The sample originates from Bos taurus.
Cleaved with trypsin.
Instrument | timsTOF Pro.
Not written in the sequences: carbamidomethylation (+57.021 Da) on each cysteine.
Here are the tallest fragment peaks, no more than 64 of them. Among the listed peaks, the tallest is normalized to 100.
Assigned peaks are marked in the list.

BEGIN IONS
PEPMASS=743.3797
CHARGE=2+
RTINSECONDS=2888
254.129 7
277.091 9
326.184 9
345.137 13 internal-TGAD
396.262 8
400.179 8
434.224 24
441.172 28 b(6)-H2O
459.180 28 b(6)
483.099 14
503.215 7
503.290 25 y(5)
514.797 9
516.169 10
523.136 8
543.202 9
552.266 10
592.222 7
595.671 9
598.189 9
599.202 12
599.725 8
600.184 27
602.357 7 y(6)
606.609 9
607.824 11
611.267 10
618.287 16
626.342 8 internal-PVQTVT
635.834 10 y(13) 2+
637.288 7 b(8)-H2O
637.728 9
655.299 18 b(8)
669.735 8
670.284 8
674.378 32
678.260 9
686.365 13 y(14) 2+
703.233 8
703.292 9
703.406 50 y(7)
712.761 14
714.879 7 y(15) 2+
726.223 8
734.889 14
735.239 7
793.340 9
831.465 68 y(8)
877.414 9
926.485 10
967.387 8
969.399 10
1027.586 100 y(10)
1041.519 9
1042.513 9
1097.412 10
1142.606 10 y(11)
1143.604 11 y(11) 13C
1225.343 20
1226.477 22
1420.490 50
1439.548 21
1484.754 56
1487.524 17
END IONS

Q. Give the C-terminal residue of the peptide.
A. Arginine (R)

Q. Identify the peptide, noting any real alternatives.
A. GGTGADPVQTVTGGLR, 99%

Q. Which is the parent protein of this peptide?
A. EH domain containing 4 (EHD4, E1BJV0), residues 13 to 28.

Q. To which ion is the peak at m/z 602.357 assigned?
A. Ion: y(6). m/z: 602.357. Corresponds to the last 6 residues (VTGGLR), charge 1+.